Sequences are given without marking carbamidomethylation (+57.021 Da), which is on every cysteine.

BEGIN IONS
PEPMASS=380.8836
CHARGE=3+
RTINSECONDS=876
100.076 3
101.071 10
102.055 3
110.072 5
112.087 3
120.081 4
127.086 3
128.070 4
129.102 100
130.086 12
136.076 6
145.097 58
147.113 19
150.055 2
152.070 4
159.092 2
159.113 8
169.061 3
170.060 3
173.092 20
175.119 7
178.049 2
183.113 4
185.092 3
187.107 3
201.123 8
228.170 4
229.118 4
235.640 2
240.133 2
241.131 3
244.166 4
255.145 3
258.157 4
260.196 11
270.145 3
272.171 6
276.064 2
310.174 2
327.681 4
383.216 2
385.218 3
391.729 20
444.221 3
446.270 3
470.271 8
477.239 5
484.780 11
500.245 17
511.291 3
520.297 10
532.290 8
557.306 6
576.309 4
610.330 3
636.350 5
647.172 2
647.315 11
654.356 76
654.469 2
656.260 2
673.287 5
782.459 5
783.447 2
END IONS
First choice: TASVKPSPTPR - firm
Elemental formula: C49H85N15O16
Monoisotopic mass: 1139.6299 Da
Mass error: -0.8 ppm
Intensity explained: 46%
Backbone bonds with an ion: 8 of 10
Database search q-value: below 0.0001
Protein match: THO complex subunit 5 (AXG93_2167s1200, A0A176W5A6)
Protein positions: 633-643
Order taken from the database: S3-V4, P8-T9
Peak labels:
- 175.119: y(1)
- 272.171: y(2)
- 470.271: y(4)
- 235.640: y(4) 2+
- 557.306: y(5)
- 654.356: y(6)
- 327.681: y(6) 2+
- 391.729: y(7) 2+
- 484.780: y(9) 2+
- 520.297: y(10) 2+
- 173.092: b(2)
- 255.145: y(2)-NH3
- 636.350: y(6)-H2O
- 383.216: y(7)-NH3 2+
- 511.291: y(10)-H2O 2+
- 145.097: a(2)
- 159.113: internal SV-CO
- 185.092: internal PS
- 187.107: internal SV
- 228.170: internal VK
- 112.087: R-NH3 immonium

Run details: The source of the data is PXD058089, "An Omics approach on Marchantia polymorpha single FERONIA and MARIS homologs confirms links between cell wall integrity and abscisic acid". Sample origin: Marchantia polymorpha. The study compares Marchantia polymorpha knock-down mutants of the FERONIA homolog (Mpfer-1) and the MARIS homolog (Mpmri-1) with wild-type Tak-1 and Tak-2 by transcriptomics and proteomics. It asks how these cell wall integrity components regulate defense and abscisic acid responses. Peptides were generated by digestion with trypsin. The peptide ions were fragmented by HCD; the mass spectrometer was Q Exactive Plus.